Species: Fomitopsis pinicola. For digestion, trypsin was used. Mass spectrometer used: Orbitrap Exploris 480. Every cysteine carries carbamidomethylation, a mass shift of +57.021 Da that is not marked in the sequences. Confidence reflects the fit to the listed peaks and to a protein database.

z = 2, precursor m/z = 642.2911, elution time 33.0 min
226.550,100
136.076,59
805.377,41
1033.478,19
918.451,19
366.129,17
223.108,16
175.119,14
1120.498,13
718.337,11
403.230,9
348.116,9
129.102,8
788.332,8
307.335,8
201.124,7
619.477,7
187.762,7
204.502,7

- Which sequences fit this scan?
  YSDLSAEDVER (prob. 0.99)

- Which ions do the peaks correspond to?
    136.076 immonium Y
  175.119 y(1)
  201.124 int LS
  223.108 a(2)
  348.116 b(3)-18
  366.129 b(3)
  403.230 y(3)
  718.337 y(6)
  918.451 y(8)
  1033.478 y(9)

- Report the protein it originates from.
  acetylglutamate kinase (DAEQUDRAFT_732369, A0A165LNR6, Daedalea quercina), residues 593 to 603; it is shared, with other genes numbering 1.

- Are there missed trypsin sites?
  No missed sites.

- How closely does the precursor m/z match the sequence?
  Referenced to the computed m/z of 642.2911, the error is -0.1 ppm.

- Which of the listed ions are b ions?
  b3.